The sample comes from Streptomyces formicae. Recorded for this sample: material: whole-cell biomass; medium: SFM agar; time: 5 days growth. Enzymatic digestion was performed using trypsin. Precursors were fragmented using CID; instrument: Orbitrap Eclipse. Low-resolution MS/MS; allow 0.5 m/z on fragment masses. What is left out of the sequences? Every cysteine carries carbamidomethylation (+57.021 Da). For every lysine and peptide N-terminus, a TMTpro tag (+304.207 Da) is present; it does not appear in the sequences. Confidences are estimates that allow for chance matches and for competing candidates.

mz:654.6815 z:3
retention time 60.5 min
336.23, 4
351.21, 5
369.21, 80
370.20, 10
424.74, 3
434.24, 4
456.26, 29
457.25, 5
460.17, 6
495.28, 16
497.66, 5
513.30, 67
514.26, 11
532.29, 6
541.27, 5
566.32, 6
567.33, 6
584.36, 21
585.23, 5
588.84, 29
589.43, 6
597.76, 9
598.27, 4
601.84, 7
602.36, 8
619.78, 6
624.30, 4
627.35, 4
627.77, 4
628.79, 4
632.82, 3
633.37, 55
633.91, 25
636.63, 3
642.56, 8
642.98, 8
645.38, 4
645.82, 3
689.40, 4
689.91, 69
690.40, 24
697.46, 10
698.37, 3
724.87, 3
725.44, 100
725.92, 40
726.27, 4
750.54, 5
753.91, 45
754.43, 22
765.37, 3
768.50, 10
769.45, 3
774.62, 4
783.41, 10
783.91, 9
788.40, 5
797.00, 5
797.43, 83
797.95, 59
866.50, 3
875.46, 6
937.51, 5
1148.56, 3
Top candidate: DM[Oxidation]PTTAGSLALAGSPPR (99%)
PTMs: oxidation on M2
Molecular formula: C77[13C]7H141N21[15N]2O28S
Precursor error: +0.7 ppm
Share of listed intensity explained: 67%
Cleavages seen: 10 of 16
Organism: Streptomyces formicae
Observed mass: 1961.023 Da
Order not fixed by the main ion series: D1-T4, G7-S8, P15-R17
Fragment matches:
336.23, 4 [?]
351.21, 5 [y3-H2O+]
369.21, 80 [y3+]
370.20, 10 [y3+ isotope]
424.74, 3 [?]
434.24, 4 [?]
456.26, 29 [y4+]
457.25, 5 [y4+ isotope]
460.17, 6 [?]
495.28, 16 [y5-H2O+]
497.66, 5 [?]
513.30, 67 [y5+]
514.26, 11 [y5+ isotope]
532.29, 6 [?]
541.27, 5 [b8++]
566.32, 6 [y6-H2O+]
567.33, 6 [?]
584.36, 21 [y6+]
585.23, 5 [y6+ isotope]
588.84, 29 [b9-H2O++]
589.43, 6 [?]
597.76, 9 [b9++]
598.27, 4 [?]
601.84, 7 [?]
602.36, 8 [?]
619.78, 6 [?]
624.30, 4 [?]
627.35, 4 [?]
627.77, 4 [?]
628.79, 4 [?]
632.82, 3 [?]
633.37, 55 [b10++]
633.91, 25 [?]
636.63, 3 [?]
642.56, 8 [?]
642.98, 8 [?]
645.38, 4 [?]
645.82, 3 [?]
689.40, 4 [?]
689.91, 69 [b11++]
690.40, 24 [?]
697.46, 10 [y7+]
698.37, 3 [?]
724.87, 3 [?]
725.44, 100 [b12++]
725.92, 40 [?]
726.27, 4 [?]
750.54, 5 [?]
753.91, 45 [b13++]
754.43, 22 [?]
765.37, 3 [b4+]
768.50, 10 [y8+]
769.45, 3 [y8+ isotope]
774.62, 4 [?]
783.41, 10 [?]
783.91, 9 [?]
788.40, 5 [?]
797.00, 5 [?]
797.43, 83 [b14++]
797.95, 59 [?]
866.50, 3 [b5+]
875.46, 6 [?]
937.51, 5 [b6+]
1148.56, 3 [?]